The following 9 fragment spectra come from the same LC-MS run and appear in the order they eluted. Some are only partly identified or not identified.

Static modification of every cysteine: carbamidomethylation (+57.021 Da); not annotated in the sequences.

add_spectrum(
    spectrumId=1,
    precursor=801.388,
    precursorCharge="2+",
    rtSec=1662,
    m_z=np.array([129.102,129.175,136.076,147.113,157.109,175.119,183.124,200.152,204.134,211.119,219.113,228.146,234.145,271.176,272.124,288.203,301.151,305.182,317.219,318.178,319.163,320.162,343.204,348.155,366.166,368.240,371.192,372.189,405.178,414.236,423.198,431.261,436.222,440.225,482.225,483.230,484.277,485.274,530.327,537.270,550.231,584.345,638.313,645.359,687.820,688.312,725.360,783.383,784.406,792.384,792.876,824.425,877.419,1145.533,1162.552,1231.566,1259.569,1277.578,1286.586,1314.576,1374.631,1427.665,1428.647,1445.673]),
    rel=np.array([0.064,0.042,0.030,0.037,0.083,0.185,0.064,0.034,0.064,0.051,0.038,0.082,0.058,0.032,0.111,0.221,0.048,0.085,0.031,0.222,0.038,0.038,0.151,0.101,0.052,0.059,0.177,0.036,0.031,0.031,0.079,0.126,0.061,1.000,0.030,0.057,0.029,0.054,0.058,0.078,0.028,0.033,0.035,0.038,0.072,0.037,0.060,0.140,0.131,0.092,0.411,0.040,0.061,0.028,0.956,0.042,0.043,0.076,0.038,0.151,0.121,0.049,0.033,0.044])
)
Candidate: RAPNGVEVS(fo)CSELR, probability 20%; else RAPNGVEVSCS(fo)ELR, probability 20%
The site of the modification is ambiguous.
What each peak is for the leading candidate:
| m/z | ion |
|---|---|
| 157.11 | y1-H2O |
| 175.12 | y1 |
| 200.15 | a2 |
| 211.12 | b2-NH3 |
| 228.15 | b2 |
| 271.18 | y2-NH3 |
| 288.20 | y2 |
| 687.82 | y12 2+ |
| 792.38 | p-H2O 2+ |
| 792.88 | p-NH3 2+ |
| 1145.53 | y10-H2O |
| 1259.57 | y11-H2O |
| 1277.58 | y11 |
| 1286.59 | a12 |
| 1314.58 | b12 |
| 1374.63 | y12 |
| 1427.67 | b13 |
| 1428.65 | y13-NH3 |
| 1445.67 | y13 |

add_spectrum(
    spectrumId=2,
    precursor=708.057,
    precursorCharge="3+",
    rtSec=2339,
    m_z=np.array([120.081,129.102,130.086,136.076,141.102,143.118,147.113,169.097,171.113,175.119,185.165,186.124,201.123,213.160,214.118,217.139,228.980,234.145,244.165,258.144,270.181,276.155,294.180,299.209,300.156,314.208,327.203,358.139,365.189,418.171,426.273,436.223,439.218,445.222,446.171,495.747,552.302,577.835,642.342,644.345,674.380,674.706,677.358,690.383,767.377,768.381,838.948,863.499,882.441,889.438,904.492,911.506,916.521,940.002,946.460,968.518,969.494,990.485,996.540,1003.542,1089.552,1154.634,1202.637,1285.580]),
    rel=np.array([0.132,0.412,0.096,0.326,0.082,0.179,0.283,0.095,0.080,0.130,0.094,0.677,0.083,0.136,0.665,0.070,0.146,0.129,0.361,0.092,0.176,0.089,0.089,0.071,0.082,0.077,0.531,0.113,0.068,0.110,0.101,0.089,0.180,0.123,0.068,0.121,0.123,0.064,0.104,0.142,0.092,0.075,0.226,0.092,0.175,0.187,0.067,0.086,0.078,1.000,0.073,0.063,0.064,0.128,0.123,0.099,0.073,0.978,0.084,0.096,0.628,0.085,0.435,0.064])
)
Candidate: unidentified

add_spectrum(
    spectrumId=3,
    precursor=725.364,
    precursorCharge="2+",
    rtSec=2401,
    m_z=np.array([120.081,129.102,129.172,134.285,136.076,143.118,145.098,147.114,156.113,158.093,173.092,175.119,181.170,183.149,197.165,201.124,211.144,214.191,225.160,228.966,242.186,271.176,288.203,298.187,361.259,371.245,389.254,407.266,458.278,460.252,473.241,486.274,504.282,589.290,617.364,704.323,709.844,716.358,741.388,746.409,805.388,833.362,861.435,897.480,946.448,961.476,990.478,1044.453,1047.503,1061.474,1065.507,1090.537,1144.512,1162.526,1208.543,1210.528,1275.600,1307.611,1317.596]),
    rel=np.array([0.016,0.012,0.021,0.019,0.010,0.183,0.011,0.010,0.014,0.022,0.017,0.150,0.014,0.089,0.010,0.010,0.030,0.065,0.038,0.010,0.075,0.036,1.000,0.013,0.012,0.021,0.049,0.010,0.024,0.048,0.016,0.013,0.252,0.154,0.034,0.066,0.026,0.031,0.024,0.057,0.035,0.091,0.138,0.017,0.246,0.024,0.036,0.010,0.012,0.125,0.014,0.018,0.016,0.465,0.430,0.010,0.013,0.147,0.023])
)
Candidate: K(me)VFDLEDEGDIR, probability 90%
Modifications: methylation on K1
What each peak is:
| m/z | ion |
|---|---|
| 120.08 | immonium F |
| 158.09 | y1-NH3 |
| 175.12 | y1 |
| 214.19 | a2 |
| 225.16 | b2-NH3 |
| 242.19 | b2 |
| 271.18 | y2-NH3 |
| 288.20 | y2 |
| 361.26 | a3 |
| 371.25 | b3-H2O |
| 389.25 | b3 |
| 460.25 | y4 |
| 486.27 | b4-H2O |
| 504.28 | b4 |
| 589.29 | y5 |
| 617.36 | b5 |
| 704.32 | y6 |
| 716.36 | p-H2O 2+ |
| 746.41 | b6 |
| 833.36 | y7 |
| 861.44 | b7 |
| 946.45 | y8 |
| 990.48 | b8 |
| 1044.45 | y9-NH3 |
| 1047.50 | b9 |
| 1061.47 | y9 |
| 1144.51 | b10-H2O |
| 1162.53 | b10 |
| 1208.54 | y10 |
| 1275.60 | b11 |
| 1307.61 | y11 |

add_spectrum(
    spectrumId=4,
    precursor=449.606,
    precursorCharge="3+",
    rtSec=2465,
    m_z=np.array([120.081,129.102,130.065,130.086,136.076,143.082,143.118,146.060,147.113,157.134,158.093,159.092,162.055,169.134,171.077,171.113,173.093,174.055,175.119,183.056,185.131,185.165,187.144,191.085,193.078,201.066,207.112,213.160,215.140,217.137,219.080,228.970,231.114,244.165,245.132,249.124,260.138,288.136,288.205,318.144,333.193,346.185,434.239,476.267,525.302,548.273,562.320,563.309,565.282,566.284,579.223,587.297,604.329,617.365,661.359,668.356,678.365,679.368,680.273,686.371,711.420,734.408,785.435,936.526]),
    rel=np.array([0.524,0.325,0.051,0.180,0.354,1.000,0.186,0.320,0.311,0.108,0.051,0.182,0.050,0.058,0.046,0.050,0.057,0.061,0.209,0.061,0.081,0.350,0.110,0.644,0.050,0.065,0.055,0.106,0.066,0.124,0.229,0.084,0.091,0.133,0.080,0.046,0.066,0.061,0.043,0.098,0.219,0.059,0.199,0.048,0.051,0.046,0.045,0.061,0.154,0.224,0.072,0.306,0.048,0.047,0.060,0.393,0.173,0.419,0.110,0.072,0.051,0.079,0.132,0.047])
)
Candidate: LALLGQK(me)YLGEK, probability 30%; else LALLGQKYLGE(me)K, probability 10%
The site of the modification is ambiguous.
What each peak is for the leading candidate:
| m/z | ion |
|---|---|
| 129.10 | y1-H2O |
| 130.09 | y1-NH3 |
| 136.08 | immonium Y |
| 147.11 | y1 |
| 157.13 | a2 |
| 185.13 | b2 |
| 525.30 | y9 2+ |
| 617.37 | y11 2+ |
| 734.41 | y6-NH3 |
| 936.53 | y8 |

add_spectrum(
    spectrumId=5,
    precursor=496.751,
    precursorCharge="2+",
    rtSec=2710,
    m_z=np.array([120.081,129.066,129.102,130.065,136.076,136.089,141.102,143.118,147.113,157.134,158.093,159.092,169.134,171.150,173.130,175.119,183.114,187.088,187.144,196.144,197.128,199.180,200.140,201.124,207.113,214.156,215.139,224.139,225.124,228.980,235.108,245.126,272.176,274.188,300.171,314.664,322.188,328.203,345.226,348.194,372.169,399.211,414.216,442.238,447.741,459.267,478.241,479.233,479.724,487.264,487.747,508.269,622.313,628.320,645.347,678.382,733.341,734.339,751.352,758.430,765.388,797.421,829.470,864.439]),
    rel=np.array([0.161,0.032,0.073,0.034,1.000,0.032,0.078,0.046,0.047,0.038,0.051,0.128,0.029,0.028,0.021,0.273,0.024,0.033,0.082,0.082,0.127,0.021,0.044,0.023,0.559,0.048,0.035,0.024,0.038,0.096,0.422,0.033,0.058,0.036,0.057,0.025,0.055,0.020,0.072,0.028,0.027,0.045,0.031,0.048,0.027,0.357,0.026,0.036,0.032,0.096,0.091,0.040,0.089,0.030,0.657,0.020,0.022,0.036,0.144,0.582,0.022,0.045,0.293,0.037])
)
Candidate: QLENWFR, probability 95%
Modifications: none | Peptide ends: one end was not made by the enzyme
What each peak is:
| m/z | ion |
|---|---|
| 120.08 | immonium F |
| 158.09 | y1-NH3 |
| 159.09 | immonium W |
| 175.12 | y1 |
| 214.16 | a2 |
| 224.14 | b2-H2O |
| 225.12 | b2-NH3 |
| 322.19 | y2 |
| 487.75 | p-H2O 2+ |
| 508.27 | y3 |
| 622.31 | y4 |
| 733.34 | y5-H2O |
| 751.35 | y5 |
| 864.44 | y6 |

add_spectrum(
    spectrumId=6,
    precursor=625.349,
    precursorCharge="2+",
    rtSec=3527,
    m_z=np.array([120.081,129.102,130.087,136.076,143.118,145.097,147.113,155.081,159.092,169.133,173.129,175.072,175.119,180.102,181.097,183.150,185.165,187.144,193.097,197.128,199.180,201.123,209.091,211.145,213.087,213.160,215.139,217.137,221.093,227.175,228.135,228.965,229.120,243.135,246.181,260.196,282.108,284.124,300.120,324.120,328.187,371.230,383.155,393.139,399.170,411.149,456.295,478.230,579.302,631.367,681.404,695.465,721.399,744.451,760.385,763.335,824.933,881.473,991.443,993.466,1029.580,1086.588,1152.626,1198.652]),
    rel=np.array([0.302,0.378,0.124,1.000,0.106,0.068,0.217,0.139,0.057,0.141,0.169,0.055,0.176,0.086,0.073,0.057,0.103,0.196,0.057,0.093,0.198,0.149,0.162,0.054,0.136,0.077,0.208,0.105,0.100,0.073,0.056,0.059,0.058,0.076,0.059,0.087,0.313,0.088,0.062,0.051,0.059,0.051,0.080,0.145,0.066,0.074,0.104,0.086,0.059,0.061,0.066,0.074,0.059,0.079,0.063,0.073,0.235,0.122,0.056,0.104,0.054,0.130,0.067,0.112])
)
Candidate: PGEYTVIMIVK, probability 80%
What each peak is:
| m/z | ion |
|---|---|
| 129.10 | y1-H2O |
| 130.09 | y1-NH3 |
| 136.08 | immonium Y |
| 147.11 | y1 |
| 155.08 | b2 |
| 246.18 | y2 |
| 284.12 | b3 |
| 760.39 | b7 |
| 1152.63 | y10 |

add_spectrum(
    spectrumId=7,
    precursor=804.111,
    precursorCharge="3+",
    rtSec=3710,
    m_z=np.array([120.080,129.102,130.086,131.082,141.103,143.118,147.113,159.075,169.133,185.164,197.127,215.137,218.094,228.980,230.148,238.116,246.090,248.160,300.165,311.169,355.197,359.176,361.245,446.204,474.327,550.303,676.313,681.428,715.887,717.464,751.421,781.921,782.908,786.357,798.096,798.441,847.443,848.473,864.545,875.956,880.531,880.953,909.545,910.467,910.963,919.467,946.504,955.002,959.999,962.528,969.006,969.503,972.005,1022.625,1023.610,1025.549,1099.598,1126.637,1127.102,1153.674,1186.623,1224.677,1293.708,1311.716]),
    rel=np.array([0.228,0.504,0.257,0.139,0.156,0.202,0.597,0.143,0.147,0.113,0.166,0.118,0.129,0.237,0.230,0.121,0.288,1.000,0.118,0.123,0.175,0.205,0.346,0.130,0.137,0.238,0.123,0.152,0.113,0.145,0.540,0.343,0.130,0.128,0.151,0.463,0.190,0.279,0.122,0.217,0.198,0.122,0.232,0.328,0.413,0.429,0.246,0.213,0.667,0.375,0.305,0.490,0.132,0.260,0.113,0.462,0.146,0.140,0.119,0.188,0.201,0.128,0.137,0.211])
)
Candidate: GTPVIK(me)AVELMASHNMGSVIITK, probability 85%
Modifications: methylation on K6
What each peak is:
| m/z | ion |
|---|---|
| 129.10 | y1-H2O |
| 130.09 | y1-NH3 |
| 131.08 | a2 |
| 147.11 | y1 |
| 159.08 | b2 |
| 169.13 | internal PV-CO |
| 197.13 | internal PV |
| 215.14 | internal IT |
| 230.15 | y2-H2O |
| 238.12 | b3-H2O |
| 246.09 | internal NM |
| 248.16 | y2 |
| 355.20 | b4 |
| 361.25 | y3 |
| 474.33 | y4 |
| 550.30 | y10 2+ |
| 681.43 | b7 |
| 715.89 | b14-H2O 2+ |
| 717.46 | y7 |
| 751.42 | y21 3+ |
| 781.92 | b15 2+ |
| 798.10 | p-H2O 3+ |
| 798.44 | p-NH3 3+ |
| 847.44 | b16 2+ |
| 875.96 | b17 2+ |
| 909.55 | b9 |
| 910.47 | b18-H2O 2+ |
| 910.96 | b18-NH3 2+ |
| 919.47 | b18 2+ |
| 960.00 | b19-H2O 2+ |
| 962.53 | y9 |
| 969.01 | b19 2+ |
| 969.50 | b19 2+ M+1 |
| 1022.63 | b10 |
| 1025.55 | b20 2+ |
| 1099.60 | y10 |
| 1126.64 | y21 2+ |
| 1153.67 | b11 |
| 1186.62 | y11 |
| 1293.71 | b13-H2O |
| 1311.72 | b13 |

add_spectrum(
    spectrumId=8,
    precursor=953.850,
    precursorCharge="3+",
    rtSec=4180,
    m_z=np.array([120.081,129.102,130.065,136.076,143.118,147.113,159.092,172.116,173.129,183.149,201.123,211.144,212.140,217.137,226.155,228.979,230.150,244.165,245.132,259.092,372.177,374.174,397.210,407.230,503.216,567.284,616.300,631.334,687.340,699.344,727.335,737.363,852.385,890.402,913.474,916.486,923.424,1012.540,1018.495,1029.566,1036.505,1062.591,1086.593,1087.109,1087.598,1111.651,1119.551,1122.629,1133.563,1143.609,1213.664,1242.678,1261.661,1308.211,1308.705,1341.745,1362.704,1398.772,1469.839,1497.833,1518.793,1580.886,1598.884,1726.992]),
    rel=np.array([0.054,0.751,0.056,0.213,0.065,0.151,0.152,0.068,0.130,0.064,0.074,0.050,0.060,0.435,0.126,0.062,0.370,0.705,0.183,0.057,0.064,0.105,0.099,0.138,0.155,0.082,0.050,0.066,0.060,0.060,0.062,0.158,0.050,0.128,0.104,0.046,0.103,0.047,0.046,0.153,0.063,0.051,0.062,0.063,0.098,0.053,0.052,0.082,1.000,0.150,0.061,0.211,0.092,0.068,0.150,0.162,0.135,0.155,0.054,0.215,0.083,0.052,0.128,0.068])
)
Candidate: MIEELASK(me)LGGVVGVTKPLADSGWYPK, probability 85%
Modifications: methylation on K8
What each peak is:
| m/z | ion |
|---|---|
| 129.10 | y1-H2O |
| 136.08 | immonium Y |
| 147.11 | y1 |
| 159.09 | immonium W |
| 173.13 | internal VT-CO |
| 183.15 | internal PL-CO |
| 201.12 | internal VT |
| 211.14 | internal PL |
| 212.14 | internal SK(me)-H2O |
| 217.14 | a2 |
| 226.16 | y2-H2O |
| 230.15 | internal SK(me) |
| 244.17 | y2 |
| 245.13 | b2 |
| 259.09 | internal EE |
| 372.18 | internal IEE |
| 374.17 | b3 |
| 397.21 | internal PLAD |
| 407.23 | y3 |
| 503.22 | b4 |
| 567.28 | y10 2+ |
| 616.30 | b5 |
| 631.33 | y11 2+ |
| 687.34 | b6 |
| 737.36 | y6 |
| 852.39 | y7 |
| 916.49 | b8 |
| 923.42 | y8 |
| 1012.54 | b9-NH3 |
| 1018.50 | y9-H2O |
| 1029.57 | b9 |
| 1036.51 | y9 |
| 1086.59 | b10 |
| 1087.11 | y21 2+ |
| 1122.63 | y22 2+ |
| 1133.56 | y10 |
| 1143.61 | b11 |
| 1242.68 | b12 |
| 1261.66 | y11 |
| 1308.21 | y25 2+ |
| 1308.71 | b25 2+ |
| 1341.75 | b13 |
| 1362.70 | y12 |
| 1398.77 | b14 |
| 1469.84 | a15 |
| 1497.83 | b15 |
| 1518.79 | y14 |
| 1580.89 | b16-H2O |
| 1598.88 | b16 |
| 1726.99 | b17 |

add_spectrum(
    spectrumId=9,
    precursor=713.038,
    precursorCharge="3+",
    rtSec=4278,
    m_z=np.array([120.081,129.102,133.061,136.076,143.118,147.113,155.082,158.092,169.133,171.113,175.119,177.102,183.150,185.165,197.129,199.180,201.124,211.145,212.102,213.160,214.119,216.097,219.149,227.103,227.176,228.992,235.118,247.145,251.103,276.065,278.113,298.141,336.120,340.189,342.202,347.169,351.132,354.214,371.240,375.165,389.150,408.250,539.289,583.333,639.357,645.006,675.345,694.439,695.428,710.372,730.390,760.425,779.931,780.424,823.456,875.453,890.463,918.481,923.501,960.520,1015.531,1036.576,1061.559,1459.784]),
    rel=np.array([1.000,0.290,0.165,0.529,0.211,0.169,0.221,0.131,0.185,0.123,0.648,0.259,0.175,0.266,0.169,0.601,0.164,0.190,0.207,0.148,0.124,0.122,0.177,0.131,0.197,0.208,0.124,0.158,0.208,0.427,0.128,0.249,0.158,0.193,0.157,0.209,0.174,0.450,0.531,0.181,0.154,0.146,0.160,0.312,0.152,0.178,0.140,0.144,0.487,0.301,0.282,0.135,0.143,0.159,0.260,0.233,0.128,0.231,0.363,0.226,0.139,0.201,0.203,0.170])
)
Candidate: GFPGGYVGLDLTHLGE(me)SYIK, probability 35%
What each peak is:
| m/z | ion |
|---|---|
| 120.08 | immonium F |
| 129.10 | y1-H2O |
| 136.08 | immonium Y |
| 147.11 | y1 |
| 177.10 | a2 |
| 212.10 | internal PGG |
| 278.11 | internal GGY |
| 342.20 | internal LDL |
| 375.17 | internal PGGY |
| 645.01 | y18 3+ |
| 710.37 | y6 |
| 730.39 | y13 2+ |
| 779.93 | y14 2+ |
| 823.46 | y7 |
| 918.48 | y17 2+ |
| 960.52 | y8 |
| 1061.56 | y9 |
| 1459.78 | y13 |

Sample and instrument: Recorded for this sample: organism: Metallosphaera javensis; material: whole cells; treatment: none (host monoculture). The protein sample was treated with trypsin for digestion. Fragment spectra were generated by HCD and measured on Orbitrap Exploris 480.